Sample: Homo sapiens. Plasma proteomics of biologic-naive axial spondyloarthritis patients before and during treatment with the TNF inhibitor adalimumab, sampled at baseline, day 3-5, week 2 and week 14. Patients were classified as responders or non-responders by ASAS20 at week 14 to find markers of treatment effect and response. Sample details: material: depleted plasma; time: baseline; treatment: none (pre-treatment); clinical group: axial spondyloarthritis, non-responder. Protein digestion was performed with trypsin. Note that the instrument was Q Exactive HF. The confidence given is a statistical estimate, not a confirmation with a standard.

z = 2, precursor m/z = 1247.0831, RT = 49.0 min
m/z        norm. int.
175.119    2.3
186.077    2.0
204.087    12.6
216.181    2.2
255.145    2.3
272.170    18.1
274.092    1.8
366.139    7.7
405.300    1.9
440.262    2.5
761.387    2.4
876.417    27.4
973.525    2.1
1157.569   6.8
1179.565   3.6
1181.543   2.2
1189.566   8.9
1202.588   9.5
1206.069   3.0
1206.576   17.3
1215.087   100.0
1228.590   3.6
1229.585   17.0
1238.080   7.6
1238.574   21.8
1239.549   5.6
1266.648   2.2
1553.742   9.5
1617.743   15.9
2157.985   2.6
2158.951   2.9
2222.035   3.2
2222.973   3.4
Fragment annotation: [(175.119, "y1"), (272.170, "y2"), (1617.743, "y13"), (1189.566, "y19++"), (761.387, "b6"), (876.417, "b7"), (255.145, "y2-NH3"), (1553.742, "y13-CH4SO"), (1157.569, "y19-CH4SO++"), (2157.985, "b18-CH4SO"), (1215.087, "precursor-CH4SO++"), (1238.080, "precursor-H2O++"), (1238.574, "precursor-NH3++")]
First choice: DQTIRFDHVITNM[Oxidation]NNNYEPR
Est. probability: 0.40
Measured neutral mass: 2492.152 Da